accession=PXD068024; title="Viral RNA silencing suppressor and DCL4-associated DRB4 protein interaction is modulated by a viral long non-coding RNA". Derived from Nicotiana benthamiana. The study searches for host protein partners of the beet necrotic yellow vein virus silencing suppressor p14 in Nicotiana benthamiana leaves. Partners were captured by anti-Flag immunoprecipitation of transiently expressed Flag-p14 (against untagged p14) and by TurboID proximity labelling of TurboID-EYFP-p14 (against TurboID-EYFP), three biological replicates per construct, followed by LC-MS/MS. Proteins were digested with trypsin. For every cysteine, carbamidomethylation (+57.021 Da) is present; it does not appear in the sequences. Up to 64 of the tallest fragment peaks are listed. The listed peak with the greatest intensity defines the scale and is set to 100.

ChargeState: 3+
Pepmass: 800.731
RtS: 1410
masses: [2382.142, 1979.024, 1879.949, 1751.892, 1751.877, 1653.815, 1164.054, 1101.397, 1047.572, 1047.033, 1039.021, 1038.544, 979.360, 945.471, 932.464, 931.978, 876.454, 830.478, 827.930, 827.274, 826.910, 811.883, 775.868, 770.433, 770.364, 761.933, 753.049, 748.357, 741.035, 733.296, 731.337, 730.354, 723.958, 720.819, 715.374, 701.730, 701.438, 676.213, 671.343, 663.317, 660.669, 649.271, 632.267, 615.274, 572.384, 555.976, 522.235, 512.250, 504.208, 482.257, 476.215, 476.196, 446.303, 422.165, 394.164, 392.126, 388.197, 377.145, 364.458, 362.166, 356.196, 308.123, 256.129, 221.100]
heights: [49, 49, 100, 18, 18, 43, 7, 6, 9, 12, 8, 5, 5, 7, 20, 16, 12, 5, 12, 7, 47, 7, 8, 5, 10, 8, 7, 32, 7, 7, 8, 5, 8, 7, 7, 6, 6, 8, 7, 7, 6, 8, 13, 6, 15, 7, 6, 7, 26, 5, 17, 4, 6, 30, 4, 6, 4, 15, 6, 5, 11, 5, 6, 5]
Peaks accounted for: 308.123 = b3, 422.165 = b4, 504.208 = b5-NH3, 572.384 = y5, 632.267 = b6-NH3, 663.317 = y11++, 701.438 = y6, 730.354 = b7-H2O, 731.337 = b7-NH3, 748.357 = b7, 770.364 = y13++, 826.910 = y14++, 830.478 = y7, 876.454 = y15++, 931.978 = y16-NH3++, 1047.033 = y18++, 1751.892 = y15, 1879.949 = y16, 1979.024 = y17
Peptide candidates:
- SGYNVQVIVDDNEHEEKLVGR: 99%
Chemical formula: C102H162N30O37; Bonds covered: 10 of 20; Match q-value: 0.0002; Measured neutral mass: 2399.171 Da; Residues whose order the peaks leave open: S1-Y3, V9-D10, D11-H14, K17-R21